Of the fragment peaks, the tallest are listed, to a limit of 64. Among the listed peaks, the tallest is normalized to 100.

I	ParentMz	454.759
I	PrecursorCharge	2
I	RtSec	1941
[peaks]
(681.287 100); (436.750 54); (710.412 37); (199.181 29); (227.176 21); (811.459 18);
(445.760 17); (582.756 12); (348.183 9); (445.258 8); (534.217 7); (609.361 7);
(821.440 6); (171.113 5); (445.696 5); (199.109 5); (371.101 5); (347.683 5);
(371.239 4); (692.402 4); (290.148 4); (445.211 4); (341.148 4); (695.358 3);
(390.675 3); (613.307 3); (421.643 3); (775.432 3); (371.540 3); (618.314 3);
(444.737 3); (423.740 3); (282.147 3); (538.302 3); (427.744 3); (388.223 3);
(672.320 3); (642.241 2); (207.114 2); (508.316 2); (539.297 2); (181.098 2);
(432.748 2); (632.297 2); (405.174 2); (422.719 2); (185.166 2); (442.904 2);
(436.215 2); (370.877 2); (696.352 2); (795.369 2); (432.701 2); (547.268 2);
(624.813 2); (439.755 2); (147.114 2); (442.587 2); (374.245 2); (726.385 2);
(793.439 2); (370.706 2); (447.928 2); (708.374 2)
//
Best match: PTTTTFLK
Confidence: 0.99
Modifications: none
Elemental formula: C42H69N9O13
Calculated monoisotopic mass: 907.5015 Da
Explained intensity: 18%
Cleavages seen: 5 of 7
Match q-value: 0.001
Protein match: Protein NDRG4 (NDRG4, Q9ULP0)
Protein's organism: Homo sapiens
Neutral mass: 907.503 Da
Peptide ends: one end was not made by the enzyme
Order taken from the database: T5-L7
Peaks accounted for: {"y1+": 147.114, "a2+": 171.113, "b2-H2O+": 181.098, "b2+": 199.109, "b3-H2O+": 282.147, "y4+": 508.316, "y5+": 609.361, "y6-H2O+": 692.402, "y6+": 710.412, "y7+": 811.459}

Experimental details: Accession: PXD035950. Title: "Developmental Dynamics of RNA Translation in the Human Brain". This sample is of Homo sapiens origin. Sample conditions: material: cerebral cortex; time: adult. Proteolysis: trypsin. Fragment spectra were generated by CID and measured on LTQ Orbitrap Velos.